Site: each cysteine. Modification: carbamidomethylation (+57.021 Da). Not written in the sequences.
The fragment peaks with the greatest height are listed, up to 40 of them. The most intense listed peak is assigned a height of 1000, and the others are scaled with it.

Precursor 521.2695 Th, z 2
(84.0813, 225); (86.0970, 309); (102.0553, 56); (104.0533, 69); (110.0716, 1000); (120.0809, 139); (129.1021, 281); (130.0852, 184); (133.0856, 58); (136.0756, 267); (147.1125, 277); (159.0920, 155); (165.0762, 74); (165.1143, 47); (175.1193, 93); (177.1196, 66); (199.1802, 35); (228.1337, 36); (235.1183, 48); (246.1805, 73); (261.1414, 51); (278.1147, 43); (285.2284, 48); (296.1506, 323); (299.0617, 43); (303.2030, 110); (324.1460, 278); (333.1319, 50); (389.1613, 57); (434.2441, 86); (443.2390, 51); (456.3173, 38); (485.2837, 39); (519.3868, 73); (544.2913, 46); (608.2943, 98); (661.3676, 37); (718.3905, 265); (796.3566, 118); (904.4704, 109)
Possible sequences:
- HWGGGIMGVK - 0.99
PTMs: none
Formula: C47H72N14O11S
Calculated mass: 1040.5226 Da
Observed mass: 1040.524 Da
Stretches of unproven order: G4-I6
Ion assignments:
- y1, 147.1125
- y2, 246.1805
- y3, 303.2030
- y4, 434.2441
- y7, 661.3676
- y8, 718.3905
- y9, 904.4704
- b2, 324.1460
- b6, 608.2943
- b8, 796.3566
- y1-18, 129.1021
- y1-17, 130.0852
- a2, 296.1506
- GGI internal, 228.1337
- imm. K-17, 84.0813
- imm. L/I, 86.0970
- imm. M, 104.0533
- imm. H, 110.0716
- imm. W, 159.0920

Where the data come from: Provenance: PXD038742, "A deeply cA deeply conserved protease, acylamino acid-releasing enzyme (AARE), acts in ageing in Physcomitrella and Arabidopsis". Conditions of this sample: organism: Physcomitrella patens. For digestion, trypsin was used. Measured on Q Exactive.